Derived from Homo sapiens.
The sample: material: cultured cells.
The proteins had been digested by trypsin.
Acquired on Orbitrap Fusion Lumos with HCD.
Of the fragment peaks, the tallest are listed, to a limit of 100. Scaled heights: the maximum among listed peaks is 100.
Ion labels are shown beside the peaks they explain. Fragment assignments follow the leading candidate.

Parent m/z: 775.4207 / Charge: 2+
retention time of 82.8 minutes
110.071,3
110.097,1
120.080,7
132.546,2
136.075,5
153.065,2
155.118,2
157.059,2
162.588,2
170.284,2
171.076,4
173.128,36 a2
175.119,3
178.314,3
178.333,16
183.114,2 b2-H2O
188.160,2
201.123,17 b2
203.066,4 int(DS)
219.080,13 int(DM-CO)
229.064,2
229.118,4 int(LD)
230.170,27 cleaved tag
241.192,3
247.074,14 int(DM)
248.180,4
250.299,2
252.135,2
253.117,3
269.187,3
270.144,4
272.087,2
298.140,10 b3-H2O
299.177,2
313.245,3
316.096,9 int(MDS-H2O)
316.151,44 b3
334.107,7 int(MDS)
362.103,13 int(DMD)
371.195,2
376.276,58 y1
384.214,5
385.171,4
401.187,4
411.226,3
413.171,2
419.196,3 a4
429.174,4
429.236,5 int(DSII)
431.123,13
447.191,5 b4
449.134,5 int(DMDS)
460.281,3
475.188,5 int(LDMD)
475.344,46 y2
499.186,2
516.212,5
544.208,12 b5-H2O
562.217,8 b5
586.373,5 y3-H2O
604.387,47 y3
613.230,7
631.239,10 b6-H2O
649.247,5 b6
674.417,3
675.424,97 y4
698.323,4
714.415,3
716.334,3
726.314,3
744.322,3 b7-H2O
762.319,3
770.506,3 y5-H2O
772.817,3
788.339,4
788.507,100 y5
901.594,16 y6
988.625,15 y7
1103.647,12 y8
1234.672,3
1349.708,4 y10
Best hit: SLDMDSIIAEVK[+229.1629] - almost certain, 99%
Chemical formula: C64[13C]4H117N14[15N]O23S; Theoretical neutral mass: 1548.8272 Da; Explained intensity: 80%; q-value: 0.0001; From protein: Keratin, type II cytoskeletal 8 (KRT8, P05787); Precursor neutral mass: 1548.827 Da; Order taken from the database: S1-L2